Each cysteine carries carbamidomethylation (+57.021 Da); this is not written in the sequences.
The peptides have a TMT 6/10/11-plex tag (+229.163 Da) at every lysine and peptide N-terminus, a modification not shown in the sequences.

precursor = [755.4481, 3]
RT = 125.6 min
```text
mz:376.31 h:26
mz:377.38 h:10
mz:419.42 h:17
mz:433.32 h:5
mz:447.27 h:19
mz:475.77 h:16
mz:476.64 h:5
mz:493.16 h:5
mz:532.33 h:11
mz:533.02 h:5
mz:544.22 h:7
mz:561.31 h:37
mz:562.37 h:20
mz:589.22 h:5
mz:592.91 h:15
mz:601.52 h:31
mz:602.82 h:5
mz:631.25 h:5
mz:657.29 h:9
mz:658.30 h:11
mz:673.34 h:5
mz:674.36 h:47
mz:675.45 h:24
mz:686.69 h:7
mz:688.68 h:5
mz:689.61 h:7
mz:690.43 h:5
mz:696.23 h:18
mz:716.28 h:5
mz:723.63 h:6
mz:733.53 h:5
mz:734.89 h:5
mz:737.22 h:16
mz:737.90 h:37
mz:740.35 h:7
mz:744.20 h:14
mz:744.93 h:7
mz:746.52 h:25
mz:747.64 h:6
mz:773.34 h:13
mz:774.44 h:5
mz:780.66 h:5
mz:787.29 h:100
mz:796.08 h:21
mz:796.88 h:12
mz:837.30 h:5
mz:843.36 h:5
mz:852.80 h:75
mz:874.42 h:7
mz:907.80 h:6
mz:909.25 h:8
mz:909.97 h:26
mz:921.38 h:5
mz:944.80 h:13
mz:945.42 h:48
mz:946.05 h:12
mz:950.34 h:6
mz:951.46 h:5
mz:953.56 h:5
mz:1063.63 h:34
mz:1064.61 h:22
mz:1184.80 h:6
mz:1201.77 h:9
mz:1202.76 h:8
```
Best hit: HELIDILPTETVLNAK (0.99)
Elemental formula: C97[13C]8H176N22[15N]2O30; Calculated mass: 2263.3193 Da; Error: +1.4 ppm; Matched intensity: 60%; Backbone bonds with an ion: 10 of 15; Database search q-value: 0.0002; From protein: Ubiquitin-like domain-containing protein (PAPYR_7234, A0ABQ8UDH6); Residues: 21-36
Matched peaks: 376.31 -> y1, 419.42 -> b5²⁺, 447.27 -> y2, 475.77 -> b6²⁺, 532.33 -> b7²⁺, 561.31 -> y3, 601.52 -> y9²⁺, 631.25 -> b9²⁺, 658.30 -> y10²⁺, 674.36 -> y4, 675.45 -> y4 13C, 696.23 -> b10²⁺, 737.90 -> b11-H2O²⁺ or b11-NH3²⁺, 746.52 -> b11²⁺, 773.34 -> y5, 774.44 -> y5 13C, 796.08 -> b12²⁺, 837.30 -> b5, 852.80 -> b13²⁺, 909.97 -> b14²⁺, 945.42 -> b15²⁺, 1063.63 -> b7, 1064.61 -> b7 13C, 1201.77 -> y9, 1202.76 -> y9 13C

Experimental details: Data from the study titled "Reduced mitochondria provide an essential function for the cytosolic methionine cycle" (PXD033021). organism=Paratrimastix pyriformis. Recorded for this sample: material: cells; tmt channels: differential centrifugation subcellular fractions (LOPIT). Digested with trypsin. These are CID spectra acquired on Orbitrap Fusion. Fragments were measured at unit resolution, so match them within 0.5 m/z.